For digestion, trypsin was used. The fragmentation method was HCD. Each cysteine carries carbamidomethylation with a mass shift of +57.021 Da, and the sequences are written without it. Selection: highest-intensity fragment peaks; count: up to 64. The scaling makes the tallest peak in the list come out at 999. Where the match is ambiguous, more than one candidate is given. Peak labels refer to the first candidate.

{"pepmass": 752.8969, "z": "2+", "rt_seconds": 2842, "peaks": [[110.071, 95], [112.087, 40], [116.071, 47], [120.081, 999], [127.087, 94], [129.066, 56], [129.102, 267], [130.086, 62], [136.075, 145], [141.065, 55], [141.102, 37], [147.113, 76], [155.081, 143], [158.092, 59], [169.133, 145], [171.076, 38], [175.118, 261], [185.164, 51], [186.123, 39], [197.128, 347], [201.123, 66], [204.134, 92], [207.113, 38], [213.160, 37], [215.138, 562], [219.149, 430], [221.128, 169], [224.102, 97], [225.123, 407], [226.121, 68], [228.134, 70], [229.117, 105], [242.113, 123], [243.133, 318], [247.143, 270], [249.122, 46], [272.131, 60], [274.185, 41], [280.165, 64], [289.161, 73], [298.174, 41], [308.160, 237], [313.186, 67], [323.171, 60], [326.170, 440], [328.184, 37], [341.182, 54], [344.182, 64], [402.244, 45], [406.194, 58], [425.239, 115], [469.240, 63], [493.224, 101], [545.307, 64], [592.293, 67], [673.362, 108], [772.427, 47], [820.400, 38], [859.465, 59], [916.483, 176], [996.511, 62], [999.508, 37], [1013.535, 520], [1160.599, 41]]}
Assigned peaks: {"y1": 147.113, "y2": 204.134, "y4": 406.194, "y5": 493.224, "y6": 592.293, "y8": 820.400, "b2": 247.143, "y1-H2O": 129.102, "y1-NH3": 130.086, "y2-H2O": 186.123, "a2": 219.149, "int. EPV-H2O": 308.160, "int. EPV": 326.170, "int. VEV": 328.184, "int. PVEV": 425.239, "imm F": 120.081}
ID: FVIEPVEVVSSDGK (high, 99%)
Mods: none; Formula: C68H109N15O23; Matched intensity: 38%; Bonds covered: 7 of 13; Measured neutral mass: 1503.779 Da; Residues the ladder does not order: F1-V2, I3-V6, E7-V8, S11-D12